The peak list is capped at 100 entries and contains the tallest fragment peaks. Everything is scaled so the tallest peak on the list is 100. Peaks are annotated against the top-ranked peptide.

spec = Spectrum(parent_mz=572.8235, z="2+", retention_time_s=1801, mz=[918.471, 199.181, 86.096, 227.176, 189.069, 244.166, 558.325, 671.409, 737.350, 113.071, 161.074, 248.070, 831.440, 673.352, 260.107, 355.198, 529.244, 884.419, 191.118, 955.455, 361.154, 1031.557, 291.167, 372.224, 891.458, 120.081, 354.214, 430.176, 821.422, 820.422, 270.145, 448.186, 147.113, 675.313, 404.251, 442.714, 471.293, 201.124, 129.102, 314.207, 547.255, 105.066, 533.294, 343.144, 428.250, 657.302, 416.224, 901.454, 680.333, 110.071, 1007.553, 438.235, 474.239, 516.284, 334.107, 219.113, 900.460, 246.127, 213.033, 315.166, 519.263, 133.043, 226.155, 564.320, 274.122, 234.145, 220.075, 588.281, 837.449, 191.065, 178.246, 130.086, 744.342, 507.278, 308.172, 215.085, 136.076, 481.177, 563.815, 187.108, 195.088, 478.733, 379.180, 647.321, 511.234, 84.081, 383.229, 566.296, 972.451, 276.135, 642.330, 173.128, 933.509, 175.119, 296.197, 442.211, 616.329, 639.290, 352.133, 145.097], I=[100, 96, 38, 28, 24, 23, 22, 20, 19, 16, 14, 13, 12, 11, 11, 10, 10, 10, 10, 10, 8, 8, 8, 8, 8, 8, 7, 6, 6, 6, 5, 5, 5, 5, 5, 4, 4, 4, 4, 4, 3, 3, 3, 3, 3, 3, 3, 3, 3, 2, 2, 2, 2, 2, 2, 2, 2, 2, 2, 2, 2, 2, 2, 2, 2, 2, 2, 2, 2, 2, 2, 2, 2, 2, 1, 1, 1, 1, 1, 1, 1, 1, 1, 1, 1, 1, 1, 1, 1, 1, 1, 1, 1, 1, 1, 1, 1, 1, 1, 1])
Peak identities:
y1 +K	147.113
y2 +P	244.166
y3 +Q	372.224
y4 +V	471.293
y5 +S	558.325
y6 +L	671.409
y7 +C(cam)	831.440
y7^2	416.224
y8 +S	918.471
y9 +I	1031.557
y9^2	516.284
b2 +II	227.176
b3 +S	314.207
b4 +C(cam)	474.239
y1-H2O	129.102
y1-NH3	130.086
y2-H2O	226.155
y3-H2O	354.214
y3-NH3	355.198
y8-H2O	900.460
y8-NH3	901.454
y9-H2O^2	507.278
b3-H2O	296.197
a2	199.181
parent-H2O^2	563.815
internal IS-CO	173.128
internal SV	187.108
internal IS	201.124
internal SC(cam)-CO	220.075
internal C(cam)L-CO	246.127
internal SC(cam)	248.070
internal C(cam)L	274.122
internal SVQ	315.166
internal ISC(cam)-H2O	343.144
internal ISC(cam)	361.154
internal LSVQ	428.250
internal SC(cam)LS	448.186
imm. K-NH3	84.081
imm. L/I	86.096
imm. C(cam)	133.043
parent-H2O^2 iso1	564.320
Peptide call: IISC(cam)LSVQPK
Probability correct: 99%
Modifications: carbamidomethylation on C4 | Calculated mass: 1143.6322 Da | Precursor error: +0.2 ppm | Share of listed intensity explained: 64% | Bonds covered: 9 of 9
Apparently also in the isolation window: GMAFGM(ox)EIGSK [z=2] - b2 189.069, y2 234.145, b3 260.107, y3 291.167, y4 404.251, y5 533.294, y6 680.333, y7 737.350, y8 884.419, y9 955.455

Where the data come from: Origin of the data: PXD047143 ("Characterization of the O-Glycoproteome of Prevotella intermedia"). Material from Prevotella intermedia ATCC 25611 = DSM 20706 was analysed. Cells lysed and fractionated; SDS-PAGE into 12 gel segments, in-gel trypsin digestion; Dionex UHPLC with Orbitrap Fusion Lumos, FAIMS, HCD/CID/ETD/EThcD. Experimental condition: strain: ATCC 25611. Enzyme: trypsin. The peptides were measured on Orbitrap Fusion Lumos.